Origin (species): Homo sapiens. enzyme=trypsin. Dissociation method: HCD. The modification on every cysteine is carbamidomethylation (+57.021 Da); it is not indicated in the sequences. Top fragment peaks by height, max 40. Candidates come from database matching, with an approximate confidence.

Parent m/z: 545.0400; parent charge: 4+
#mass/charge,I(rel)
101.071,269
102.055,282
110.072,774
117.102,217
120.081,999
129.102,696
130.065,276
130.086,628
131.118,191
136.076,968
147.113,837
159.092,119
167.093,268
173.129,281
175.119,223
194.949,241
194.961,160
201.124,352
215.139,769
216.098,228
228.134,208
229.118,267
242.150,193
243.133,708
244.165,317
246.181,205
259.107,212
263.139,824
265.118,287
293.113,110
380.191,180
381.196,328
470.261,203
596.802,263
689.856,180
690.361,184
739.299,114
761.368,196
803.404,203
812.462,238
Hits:
1. LEIQSQVDSQHVGHSVLTAK as its M+1 isotope: 0.60
2. something unlisted: 0.40
Assignments:
101.071,imm Q
102.055,imm E
110.072,imm H
129.102,y1-H2O
130.086,y1-NH3
147.113,y1
201.124,y2-NH3
215.139,a2
243.133,b2
689.856,y13++
690.361,y13++ iso1
812.462,y8